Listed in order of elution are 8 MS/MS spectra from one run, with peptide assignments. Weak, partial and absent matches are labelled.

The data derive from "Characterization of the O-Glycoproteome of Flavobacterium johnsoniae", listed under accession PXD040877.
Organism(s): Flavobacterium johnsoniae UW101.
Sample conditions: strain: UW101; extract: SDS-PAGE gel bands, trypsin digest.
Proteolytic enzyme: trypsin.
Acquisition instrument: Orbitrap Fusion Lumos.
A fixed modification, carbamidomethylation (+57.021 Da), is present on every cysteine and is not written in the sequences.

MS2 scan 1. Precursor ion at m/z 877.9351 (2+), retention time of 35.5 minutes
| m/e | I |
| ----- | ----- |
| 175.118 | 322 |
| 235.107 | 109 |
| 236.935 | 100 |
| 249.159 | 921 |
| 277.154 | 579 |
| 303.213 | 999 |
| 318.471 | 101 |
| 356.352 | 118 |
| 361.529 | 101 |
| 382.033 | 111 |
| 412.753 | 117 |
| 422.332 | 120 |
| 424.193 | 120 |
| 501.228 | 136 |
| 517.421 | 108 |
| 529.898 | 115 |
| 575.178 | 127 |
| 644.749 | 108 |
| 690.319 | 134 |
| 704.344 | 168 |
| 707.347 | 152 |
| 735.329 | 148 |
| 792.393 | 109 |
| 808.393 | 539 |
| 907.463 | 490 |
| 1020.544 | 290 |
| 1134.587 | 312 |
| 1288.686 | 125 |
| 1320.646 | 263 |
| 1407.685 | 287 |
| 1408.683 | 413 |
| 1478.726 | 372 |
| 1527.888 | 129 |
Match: IYASGENLVTW[Dioxidation]ADKR
Probability correct: 0.85
Runners-up: other (0.15)
Modified residues: dioxidation on W11; Explained intensity: 78%; Backbone bonds with an ion: 10 of 14; Neutral mass: 1753.856 Da
Interpreted peaks:
ion	m/z
y1	175.118
YA internal	235.107
a2	249.159
b2	277.154
y2	303.213
y5-NH3	690.319
y12(2+)	704.344
y5	707.347
b7	735.329
y6	808.393
y7	907.463
y8	1020.544
y9	1134.587
y11	1320.646
y12	1407.685
y12 13C	1408.683
y13	1478.726

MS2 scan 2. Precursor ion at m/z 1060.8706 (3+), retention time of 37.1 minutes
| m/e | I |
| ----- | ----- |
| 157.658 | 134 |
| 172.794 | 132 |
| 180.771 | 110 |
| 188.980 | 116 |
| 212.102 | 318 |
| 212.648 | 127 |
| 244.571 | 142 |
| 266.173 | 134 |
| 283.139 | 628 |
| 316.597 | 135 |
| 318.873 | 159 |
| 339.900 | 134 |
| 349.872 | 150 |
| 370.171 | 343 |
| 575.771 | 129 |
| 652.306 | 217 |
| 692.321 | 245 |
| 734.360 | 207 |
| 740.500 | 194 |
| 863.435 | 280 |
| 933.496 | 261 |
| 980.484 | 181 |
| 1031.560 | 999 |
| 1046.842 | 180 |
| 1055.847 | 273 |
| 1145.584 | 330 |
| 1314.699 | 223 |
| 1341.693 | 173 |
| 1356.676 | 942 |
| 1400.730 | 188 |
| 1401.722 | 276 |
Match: RNYTIGGTPVPGQSPNAIPNPDLKWEETK isolated at M+1
Probability correct: 0.50
Runners-up: RNYTIGGTPVPGQSPN[Deamidated]AIPNPDLKWEETK (0.10); other (0.40)
Neutral mass: 3179.590 Da (M+1 peak)
Interpreted peaks, taking the likeliest candidate:
ion	m/z
PGQ internal	283.139
PGQS internal	370.171
y5	692.321
b8	863.435
y7	933.496
y9	1145.584
b13	1341.693
y11	1356.676

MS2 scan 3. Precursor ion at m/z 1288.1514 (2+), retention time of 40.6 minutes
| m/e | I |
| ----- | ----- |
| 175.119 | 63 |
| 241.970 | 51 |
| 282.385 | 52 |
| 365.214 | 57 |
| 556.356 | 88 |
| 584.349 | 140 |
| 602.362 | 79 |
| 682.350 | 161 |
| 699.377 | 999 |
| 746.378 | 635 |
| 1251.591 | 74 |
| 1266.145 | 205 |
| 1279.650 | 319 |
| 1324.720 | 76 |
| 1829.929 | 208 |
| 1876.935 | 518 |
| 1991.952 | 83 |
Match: RNTLVN[Deamidated]GGGVILEGVYADGTPNTTR
Probability correct: 0.60
Runners-up: other (0.40)
Neutral mass: 2574.288 Da
Interpreted peaks:
ion	m/z
y1	175.119
a5	556.356
b5	584.349
b6-NH3	682.350
b6	699.377
y7	746.378
y12	1251.591
p-NH3(2+)	1279.650
b13	1324.720
b18	1829.929
y19	1876.935
y20	1991.952

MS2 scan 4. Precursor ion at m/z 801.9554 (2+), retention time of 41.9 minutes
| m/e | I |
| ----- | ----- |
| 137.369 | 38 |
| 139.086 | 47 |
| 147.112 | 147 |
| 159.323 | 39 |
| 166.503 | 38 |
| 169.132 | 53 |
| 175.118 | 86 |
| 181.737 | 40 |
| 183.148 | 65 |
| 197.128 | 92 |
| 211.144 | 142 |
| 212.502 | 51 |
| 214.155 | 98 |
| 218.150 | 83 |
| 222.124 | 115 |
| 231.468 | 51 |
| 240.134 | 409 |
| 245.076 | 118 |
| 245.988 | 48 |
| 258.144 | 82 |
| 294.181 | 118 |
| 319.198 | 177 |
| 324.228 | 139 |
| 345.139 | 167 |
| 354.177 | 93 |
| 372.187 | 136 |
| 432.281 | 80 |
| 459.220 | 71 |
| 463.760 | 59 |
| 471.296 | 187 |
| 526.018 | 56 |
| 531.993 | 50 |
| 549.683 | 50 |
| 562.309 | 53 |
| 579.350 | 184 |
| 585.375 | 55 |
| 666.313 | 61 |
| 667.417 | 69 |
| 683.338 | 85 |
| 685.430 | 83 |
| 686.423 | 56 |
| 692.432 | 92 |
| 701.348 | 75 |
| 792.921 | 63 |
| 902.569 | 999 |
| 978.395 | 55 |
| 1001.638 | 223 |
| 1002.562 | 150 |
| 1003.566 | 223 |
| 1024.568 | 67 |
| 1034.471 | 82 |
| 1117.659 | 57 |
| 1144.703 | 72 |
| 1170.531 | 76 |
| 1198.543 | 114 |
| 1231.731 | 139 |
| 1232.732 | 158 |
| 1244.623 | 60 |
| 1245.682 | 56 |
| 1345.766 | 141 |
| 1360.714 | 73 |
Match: EKNSE[Methyl]VPIIFLTAK
Probability correct: 0.90
Runners-up: none found
Modified residues: methylation on E5; Explained intensity: 65%; Backbone bonds with an ion: 11 of 13; Neutral mass: 1601.896 Da
Interpreted peaks:
ion	m/z
y1	147.112
VP-CO internal	169.132
PI-CO internal	183.148
VP internal	197.128
PI internal	211.144
y2	218.150
b2-H2O	240.134
b2	258.144
y3	319.198
PII internal	324.228
NSE[Methyl] internal	345.139
b3-H2O	354.177
b3	372.187
y4	432.281
b4	459.220
PIIF internal	471.296
y5	579.350
b6-H2O	683.338
PIIFLT internal	685.430
y6	692.432
b6	701.348
y8	902.569
y9	1001.638
b9	1024.568
y10	1144.703
y11	1231.731
y11 13C	1232.732
y12	1345.766

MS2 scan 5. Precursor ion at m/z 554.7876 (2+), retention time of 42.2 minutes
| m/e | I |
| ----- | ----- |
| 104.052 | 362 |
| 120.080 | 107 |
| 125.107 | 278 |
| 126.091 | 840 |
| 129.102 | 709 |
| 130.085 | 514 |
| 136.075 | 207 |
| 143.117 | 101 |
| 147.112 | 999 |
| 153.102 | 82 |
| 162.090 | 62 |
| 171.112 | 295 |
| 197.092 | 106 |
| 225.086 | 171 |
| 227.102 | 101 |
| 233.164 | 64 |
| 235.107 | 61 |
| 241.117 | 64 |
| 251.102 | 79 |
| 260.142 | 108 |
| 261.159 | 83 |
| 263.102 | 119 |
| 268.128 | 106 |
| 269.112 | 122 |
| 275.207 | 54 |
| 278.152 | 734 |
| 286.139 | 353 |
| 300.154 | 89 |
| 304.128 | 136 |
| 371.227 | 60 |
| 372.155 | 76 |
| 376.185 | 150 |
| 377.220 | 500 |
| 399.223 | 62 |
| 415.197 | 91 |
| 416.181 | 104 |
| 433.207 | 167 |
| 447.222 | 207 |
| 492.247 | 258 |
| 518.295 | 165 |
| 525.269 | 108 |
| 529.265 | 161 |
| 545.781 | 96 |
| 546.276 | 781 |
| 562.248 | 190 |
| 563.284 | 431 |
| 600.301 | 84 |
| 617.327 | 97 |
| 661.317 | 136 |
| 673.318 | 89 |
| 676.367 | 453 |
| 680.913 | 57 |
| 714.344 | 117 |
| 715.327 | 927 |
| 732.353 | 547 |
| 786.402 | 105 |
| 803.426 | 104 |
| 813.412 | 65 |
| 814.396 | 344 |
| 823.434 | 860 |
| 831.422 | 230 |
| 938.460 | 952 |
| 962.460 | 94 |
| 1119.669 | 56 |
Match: [Acetyl]-KDFLADVMK
Probability correct: 0.90
Runners-up: none found
Modified residues: acetylation on the N-terminus; Explained intensity: 80%; Backbone bonds with an ion: 8 of 8; Neutral mass: 1107.561 Da
Interpreted peaks:
ion	m/z
M immonium	104.052
F immonium	120.080
y1-H2O	129.102
y1-NH3	130.085
a1	143.117
y1	147.112
b1	171.112
FL-CO internal	233.164
DF-CO internal	235.107
y2-H2O	260.142
FL internal	261.159
DF internal	263.102
b2-H2O	268.128
b2-NH3	269.112
y2	278.152
b2	286.139
LAD internal	300.154
DFL internal	376.185
y3	377.220
LADV internal	399.223
b3-H2O	415.197
b3-NH3	416.181
b3	433.207
DFLA internal	447.222
y4	492.247
b4-NH3	529.265
p-H2O(2+)	545.781
p-NH3(2+)	546.276
y5	563.284
b5-NH3	600.301
b5	617.327
y6	676.367
b6-H2O	714.344
b6-NH3	715.327
b6	732.353
a7	803.426
b7-H2O	813.412
b7-NH3	814.396
y7	823.434
b7	831.422
y8	938.460
b8	962.460

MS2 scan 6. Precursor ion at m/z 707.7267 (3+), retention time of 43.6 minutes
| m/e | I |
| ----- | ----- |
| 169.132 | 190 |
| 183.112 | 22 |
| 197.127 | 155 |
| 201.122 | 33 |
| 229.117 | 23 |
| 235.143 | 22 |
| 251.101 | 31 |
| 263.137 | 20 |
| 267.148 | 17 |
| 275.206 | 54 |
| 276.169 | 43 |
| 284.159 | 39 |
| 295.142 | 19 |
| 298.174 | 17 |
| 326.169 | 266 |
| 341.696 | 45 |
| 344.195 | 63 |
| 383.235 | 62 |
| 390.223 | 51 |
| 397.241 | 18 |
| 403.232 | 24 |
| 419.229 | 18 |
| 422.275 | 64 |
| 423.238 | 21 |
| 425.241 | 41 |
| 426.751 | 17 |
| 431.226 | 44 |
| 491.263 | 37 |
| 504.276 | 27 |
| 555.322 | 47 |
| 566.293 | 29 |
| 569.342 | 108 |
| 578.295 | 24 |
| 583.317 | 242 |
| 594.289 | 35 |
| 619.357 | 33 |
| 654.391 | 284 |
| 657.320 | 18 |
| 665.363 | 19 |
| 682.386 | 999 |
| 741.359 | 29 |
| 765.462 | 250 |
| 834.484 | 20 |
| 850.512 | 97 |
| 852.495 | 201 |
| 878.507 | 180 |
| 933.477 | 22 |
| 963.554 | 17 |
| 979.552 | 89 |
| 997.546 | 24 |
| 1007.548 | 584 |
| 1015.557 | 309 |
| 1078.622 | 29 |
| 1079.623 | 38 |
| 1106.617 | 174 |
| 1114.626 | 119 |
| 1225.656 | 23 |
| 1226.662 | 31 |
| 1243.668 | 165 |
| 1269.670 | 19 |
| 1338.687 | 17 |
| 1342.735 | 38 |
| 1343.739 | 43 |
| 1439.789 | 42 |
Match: [Delta:H(2)C(2)]-RLESAVPVEVYSPVFFKK
Probability correct: 0.80
Runners-up: other (0.20)
Neutral mass: 2120.158 Da
Interpreted peaks:
ion	m/z
VP-CO internal	169.132
VP internal	197.127
VE-CO internal	201.122
VE internal	229.117
VY-CO internal	235.143
YS internal	251.101
VY internal	263.137
FF-CO internal	267.148
y2	275.206
FK internal	276.169
SPV internal	284.159
FF internal	295.142
PVE internal	326.169
b6(2+)	341.696
PVF internal	344.195
y6(2+)	383.235
b7(2+)	390.223
y3	422.275
FFK internal	423.238
VPVE internal	425.241
y7(2+)	426.751
SPVF internal	431.226
PVFF internal	491.263
b9(2+)	504.276
a5	555.322
b5-NH3	566.293
y4	569.342
b5	583.317
PVFFK internal	619.357
a6	654.391
b6-NH3	665.363
b6	682.386
y6	765.462
y7-H2O	834.484
a8	850.512
y7	852.495
b8	878.507
a9	979.552
y8-H2O	997.546
b9	1007.548
y8	1015.557
a10	1078.622
a10 13C	1079.623
b10	1106.617
y9	1114.626
y10-H2O	1225.656
y10-H2O 13C	1226.662
y10	1243.668
b11	1269.670
y11	1342.735
y11 13C	1343.739
y12	1439.789

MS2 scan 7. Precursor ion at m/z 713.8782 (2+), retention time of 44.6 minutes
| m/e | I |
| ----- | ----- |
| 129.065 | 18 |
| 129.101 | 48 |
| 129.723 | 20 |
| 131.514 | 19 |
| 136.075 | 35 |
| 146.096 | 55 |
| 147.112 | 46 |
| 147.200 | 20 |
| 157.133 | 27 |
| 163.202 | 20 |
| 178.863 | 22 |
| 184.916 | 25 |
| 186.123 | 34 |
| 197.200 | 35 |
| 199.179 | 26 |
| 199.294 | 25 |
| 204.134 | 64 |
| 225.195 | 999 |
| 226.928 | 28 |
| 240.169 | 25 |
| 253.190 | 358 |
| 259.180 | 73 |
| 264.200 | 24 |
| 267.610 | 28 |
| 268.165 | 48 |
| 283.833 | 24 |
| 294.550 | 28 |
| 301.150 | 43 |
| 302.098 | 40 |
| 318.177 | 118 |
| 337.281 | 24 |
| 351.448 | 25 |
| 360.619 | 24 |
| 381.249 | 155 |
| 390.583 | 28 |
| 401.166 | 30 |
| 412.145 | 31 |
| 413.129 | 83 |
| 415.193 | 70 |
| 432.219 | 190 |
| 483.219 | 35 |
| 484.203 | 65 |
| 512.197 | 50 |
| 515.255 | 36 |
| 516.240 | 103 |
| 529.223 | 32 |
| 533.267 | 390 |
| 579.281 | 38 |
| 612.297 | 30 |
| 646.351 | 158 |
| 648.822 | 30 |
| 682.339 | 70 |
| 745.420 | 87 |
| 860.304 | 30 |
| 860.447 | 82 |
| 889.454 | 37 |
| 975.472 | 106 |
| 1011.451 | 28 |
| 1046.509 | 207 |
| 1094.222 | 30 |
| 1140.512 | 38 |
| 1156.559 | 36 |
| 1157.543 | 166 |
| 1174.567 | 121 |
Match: [Delta:H(2)C(2)]-LLQADDVITNNGK
Probability correct: 0.80
Runners-up: other (0.20)
Neutral mass: 1425.742 Da
Interpreted peaks:
ion	m/z
y1-H2O	129.101
y1	147.112
y2-H2O	186.123
y2	204.134
a2	225.195
b2	253.190
y3-NH3	301.150
ADD internal	302.098
y3	318.177
b3	381.249
ADDV internal	401.166
y4-NH3	415.193
y4	432.219
y5-H2O	515.255
y5-NH3	516.240
y5	533.267
y6	646.351
b6	682.339
y7	745.420
y8	860.447
y9	975.472
y10	1046.509
y11-H2O	1156.559
y11-NH3	1157.543
y11	1174.567

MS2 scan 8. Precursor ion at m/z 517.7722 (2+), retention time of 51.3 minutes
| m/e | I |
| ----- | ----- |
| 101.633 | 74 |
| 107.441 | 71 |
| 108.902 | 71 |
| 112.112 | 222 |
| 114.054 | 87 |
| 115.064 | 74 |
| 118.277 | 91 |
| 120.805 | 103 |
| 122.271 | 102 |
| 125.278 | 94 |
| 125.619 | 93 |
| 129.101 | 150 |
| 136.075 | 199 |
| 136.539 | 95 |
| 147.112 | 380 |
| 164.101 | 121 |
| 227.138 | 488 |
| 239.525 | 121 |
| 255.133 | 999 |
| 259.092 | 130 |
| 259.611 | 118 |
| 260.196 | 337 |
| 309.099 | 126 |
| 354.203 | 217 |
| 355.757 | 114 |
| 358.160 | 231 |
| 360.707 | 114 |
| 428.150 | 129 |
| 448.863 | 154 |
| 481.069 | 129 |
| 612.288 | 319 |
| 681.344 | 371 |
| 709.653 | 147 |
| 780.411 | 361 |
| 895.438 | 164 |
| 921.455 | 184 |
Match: [Delta:H(2)C(2)]-IDVEEYLK
Probability correct: 0.85
Runners-up: other (0.15)
Modified residues: an acetaldehyde adduct on the N-terminus; Explained intensity: 65%; Backbone bonds with an ion: 6 of 7; Neutral mass: 1033.530 Da
Interpreted peaks:
ion	m/z
a1	112.112
y1-H2O	129.101
Y immonium	136.075
y1	147.112
a2	227.138
b2	255.133
EE internal	259.092
y2	260.196
b3	354.203
VEE internal	358.160
b5	612.288
y5	681.344
y6	780.411
y7	895.438